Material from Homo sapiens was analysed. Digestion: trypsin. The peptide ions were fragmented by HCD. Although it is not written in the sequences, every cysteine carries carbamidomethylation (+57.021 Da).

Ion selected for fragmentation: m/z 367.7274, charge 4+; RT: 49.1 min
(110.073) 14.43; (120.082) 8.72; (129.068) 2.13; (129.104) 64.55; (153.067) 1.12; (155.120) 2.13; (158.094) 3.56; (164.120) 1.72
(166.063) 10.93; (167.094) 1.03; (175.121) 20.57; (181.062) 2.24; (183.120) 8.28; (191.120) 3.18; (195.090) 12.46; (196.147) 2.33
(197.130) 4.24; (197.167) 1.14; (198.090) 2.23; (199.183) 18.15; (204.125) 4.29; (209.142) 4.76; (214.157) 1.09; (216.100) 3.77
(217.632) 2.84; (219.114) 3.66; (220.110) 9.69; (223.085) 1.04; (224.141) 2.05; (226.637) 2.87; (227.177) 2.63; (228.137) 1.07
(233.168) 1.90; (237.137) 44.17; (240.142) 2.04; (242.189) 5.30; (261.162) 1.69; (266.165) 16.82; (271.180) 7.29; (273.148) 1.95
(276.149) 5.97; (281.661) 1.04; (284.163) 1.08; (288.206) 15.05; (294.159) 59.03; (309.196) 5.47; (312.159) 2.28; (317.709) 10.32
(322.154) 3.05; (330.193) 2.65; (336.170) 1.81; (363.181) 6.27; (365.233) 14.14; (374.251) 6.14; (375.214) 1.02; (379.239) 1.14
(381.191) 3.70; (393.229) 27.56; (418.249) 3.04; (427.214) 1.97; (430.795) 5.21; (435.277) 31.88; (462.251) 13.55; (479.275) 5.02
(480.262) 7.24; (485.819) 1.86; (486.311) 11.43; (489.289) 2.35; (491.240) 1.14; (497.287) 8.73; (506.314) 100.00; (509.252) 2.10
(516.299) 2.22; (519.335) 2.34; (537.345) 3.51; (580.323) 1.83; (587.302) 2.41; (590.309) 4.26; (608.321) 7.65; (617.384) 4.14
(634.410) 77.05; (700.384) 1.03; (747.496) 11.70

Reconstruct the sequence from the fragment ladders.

A precursor at m/z 367.7274 with charge 4+ means a neutral mass of 1466.880 Da.

y fragments, read from the C-terminus, starting with one water and one proton (19.018):
y1 175.121: +156.103 = R
y2 288.206: +113.085 = L/I
y3 435.277: +147.071 = F
y4 506.314: +71.037 = A
y5 634.410: +128.096 = K
y6 747.496: +113.086 = L/I
From the end of the y ladder to the whole peptide (MH+): 720.39 = residues left unassigned

b ladder, starting at 1.007 for a proton, read from the N-terminus:
b2 237.137: +236.130 = a gap that fits H + V (order open)
b3 294.159: +57.022 = G
b4 393.229: +99.070 = V
b5 480.262: +87.033 = S
b6 608.321: +128.059 = Q

Given the precursor mass, the b ion at 608.321 and the y ion at 747.496 break bonds that are 113.08 apart: L/I

Sequence with mass gaps: (236.130 Da)GVSQLLKAFLR. L is written for L/I.

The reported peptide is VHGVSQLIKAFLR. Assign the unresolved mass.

Gap 236.130 -> VH (236.127)
The whole peptide comes to 1466.872 Da, against 1466.880 measured.

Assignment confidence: 0.99
Identified fragments: [(175.121, "y1"), (288.206, "y2"), (435.277, "y3"), (506.314, "y4"), (634.410, "y5"), (317.709, "y5(2+)"), (747.496, "y6"), (374.251, "y6(2+)"), (430.795, "y7(2+)"), (237.137, "b2"), (294.159, "b3"), (393.229, "b4"), (480.262, "b5"), (608.321, "b6"), (158.094, "y1-NH3"), (271.180, "y2-NH3"), (418.249, "y3-NH3"), (489.289, "y4-NH3"), (617.384, "y5-NH3"), (309.196, "y5-NH3(2+)"), (486.311, "y8-NH3(2+)"), (276.149, "b3-H2O"), (375.214, "b4-H2O"), (462.251, "b5-H2O"), (590.309, "b6-H2O"), (209.142, "a2"), (266.165, "a3"), (365.233, "a4"), (580.323, "a6"), (167.094, "int(HG-CO)"), (191.120, "int(AF-CO)"), (195.090, "int(HG)"), (198.090, "int(SQ-H2O)"), (199.183, "int(LI-CO)"), (216.100, "int(SQ)"), (219.114, "int(AF)"), (227.177, "int(LI)"), (233.168, "int(FL-CO)"), (242.189, "int(IK)"), (261.162, "int(FL)"), (381.191, "int(HGVS)"), (110.073, "imm(H)"), (120.082, "imm(F)")]